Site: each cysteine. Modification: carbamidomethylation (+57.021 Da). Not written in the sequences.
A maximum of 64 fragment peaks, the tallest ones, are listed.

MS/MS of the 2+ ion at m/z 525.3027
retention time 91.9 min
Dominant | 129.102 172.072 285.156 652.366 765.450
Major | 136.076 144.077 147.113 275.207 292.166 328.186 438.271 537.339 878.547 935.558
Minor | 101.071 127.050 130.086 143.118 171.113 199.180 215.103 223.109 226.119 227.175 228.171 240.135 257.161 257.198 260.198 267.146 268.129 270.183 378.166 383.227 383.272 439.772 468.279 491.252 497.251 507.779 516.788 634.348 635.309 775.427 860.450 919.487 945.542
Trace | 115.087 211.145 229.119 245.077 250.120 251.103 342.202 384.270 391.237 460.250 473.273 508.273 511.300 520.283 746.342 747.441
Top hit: NGLLDVYKK (low, 50%); alternatively NGLIDVYKK (low, 50%)
These differ only by I and L, which have the same mass.
What each peak is, taking the likeliest candidate: 129.10 -> y1-18, 130.09 -> y1-17, 136.08 -> imm. Y, 143.12 -> int GL-28, 144.08 -> a2, 147.11 -> y1, 171.11 -> int GL, 172.07 -> b2, 199.18 -> int LL-28, 215.10 -> int DV, 227.18 -> int LL, 229.12 -> int LD, 257.16 -> a3, 257.20 -> y2-18, 267.15 -> b3-18, 268.13 -> b3-17, 275.21 -> y2, 285.16 -> b3, 292.17 -> int YK, 328.19 -> int LDV, 342.20 -> int LLD, 378.17 -> int DVY, 383.23 -> y6^2, 438.27 -> y3, 439.77 -> y7^2, 468.28 -> y8^2, 491.25 -> int LDVY, 516.79 -> prec-17^2, 537.34 -> y4, 652.37 -> y5, 747.44 -> y6-18, 765.45 -> y6, 935.56 -> y8

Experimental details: Derived from Saccharomyces cerevisiae. Conditions of this sample: material: mitochondria. enzyme=trypsin. Note that the instrument was Orbitrap Exploris 480.